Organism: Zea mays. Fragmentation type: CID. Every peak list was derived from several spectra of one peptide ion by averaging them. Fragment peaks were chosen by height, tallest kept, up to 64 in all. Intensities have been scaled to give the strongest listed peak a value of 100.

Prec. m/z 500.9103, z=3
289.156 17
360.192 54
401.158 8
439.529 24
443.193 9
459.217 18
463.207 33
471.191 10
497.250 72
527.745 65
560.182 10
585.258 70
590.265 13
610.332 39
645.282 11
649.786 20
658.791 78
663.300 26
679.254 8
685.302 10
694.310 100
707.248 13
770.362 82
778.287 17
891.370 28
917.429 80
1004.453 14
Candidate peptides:
#1 LAFDHFC[+57.0215]IHAGGR (99%)
PTMs: carbamidomethylation on C7; Formula: C67H97N21O17S; Calculated monoisotopic mass: 1499.7092 Da; Bonds covered: 10 of 12
Peak labels: 289.16 y(3), 360.19 y(4), 497.25 y(5), 610.33 y(6), 770.36 y(7), 917.43 y(8), 459.22 y(8)²⁺, 527.75 y(9)²⁺, 585.26 y(10)²⁺, 658.79 y(11)²⁺, 439.53 y(11)³⁺, 694.31 y(12)²⁺, 463.21 y(12)³⁺, 891.37 b(7), 1004.45 b(8), 649.79 y(11)-H2O²⁺, 685.30 y(12)-H2O²⁺, 471.19 int(AFDH), 560.18 int(DHFC[+57.0215])